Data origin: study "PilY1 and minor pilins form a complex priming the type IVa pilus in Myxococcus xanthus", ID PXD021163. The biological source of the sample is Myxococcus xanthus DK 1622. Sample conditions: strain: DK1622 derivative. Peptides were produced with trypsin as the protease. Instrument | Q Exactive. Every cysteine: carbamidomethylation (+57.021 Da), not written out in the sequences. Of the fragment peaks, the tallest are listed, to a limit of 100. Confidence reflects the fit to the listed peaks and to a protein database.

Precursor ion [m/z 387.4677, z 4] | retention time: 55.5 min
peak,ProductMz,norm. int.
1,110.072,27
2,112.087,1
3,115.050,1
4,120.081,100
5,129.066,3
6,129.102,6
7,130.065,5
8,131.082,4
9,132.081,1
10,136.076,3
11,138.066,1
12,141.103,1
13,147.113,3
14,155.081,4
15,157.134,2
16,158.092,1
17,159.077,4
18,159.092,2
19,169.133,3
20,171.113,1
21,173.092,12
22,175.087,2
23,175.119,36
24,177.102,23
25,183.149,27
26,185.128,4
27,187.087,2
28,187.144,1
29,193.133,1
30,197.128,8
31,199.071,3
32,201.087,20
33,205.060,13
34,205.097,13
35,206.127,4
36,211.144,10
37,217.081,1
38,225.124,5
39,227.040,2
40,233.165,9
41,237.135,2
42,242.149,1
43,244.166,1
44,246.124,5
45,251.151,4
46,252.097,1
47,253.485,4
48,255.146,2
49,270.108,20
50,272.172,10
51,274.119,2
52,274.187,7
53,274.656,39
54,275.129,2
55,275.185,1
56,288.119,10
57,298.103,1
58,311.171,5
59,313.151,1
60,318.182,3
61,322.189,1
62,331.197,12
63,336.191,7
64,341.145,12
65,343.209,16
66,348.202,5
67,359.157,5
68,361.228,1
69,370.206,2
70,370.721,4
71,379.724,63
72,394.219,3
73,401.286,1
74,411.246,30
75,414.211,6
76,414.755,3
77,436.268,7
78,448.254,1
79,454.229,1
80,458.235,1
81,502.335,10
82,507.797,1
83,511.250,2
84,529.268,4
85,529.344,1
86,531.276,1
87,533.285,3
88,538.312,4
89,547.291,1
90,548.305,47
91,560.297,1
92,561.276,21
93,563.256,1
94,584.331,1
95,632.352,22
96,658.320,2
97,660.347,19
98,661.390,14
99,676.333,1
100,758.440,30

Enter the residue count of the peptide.
14 residues long.

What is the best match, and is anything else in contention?
AESALGFIPLHHVR, 0.99

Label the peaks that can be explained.
120.081 (immonium F), 379.724 (y6++), 548.305 (y4), 274.656 (y4++), 175.119 (y1), 758.440 (y6), 411.246 (y3), 110.072 (immonium H), 183.149 (int IP-CO), 177.102 (int GF-CO), 270.108 (b3-H2O), 201.087 (b2), 661.390 (y5), 205.097 (int GF), 341.145 (b4-H2O), 173.092 (a2), 331.197 (y5++), 288.119 (b3), 211.144 (int IP), 274.187 (y2), 436.268 (y7++), 359.157 (b4), 348.202 (int PLH), 251.151 (int LH), 253.485 (y6+++), 538.312 (y9++), 206.127 (y3++), 131.082 (int SA-CO), 185.128 (int AL), 159.077 (int SA), 394.219 (y3-NH3), 199.071 (int ES-H2O), 318.182 (int LGF), 237.135 (int HV), 511.250 (b6-H2O), 157.134 (int AL-CO), 658.320 (b7-H2O), 112.087 (immonium R-NH3), 584.331 (int PLHHV), 531.276 (y4-NH3), 242.149 (int ALG), 171.113 (int LG), 158.092 (y1-NH3), 454.229 (b5-H2O), 217.081 (int ES), 676.333 (b7)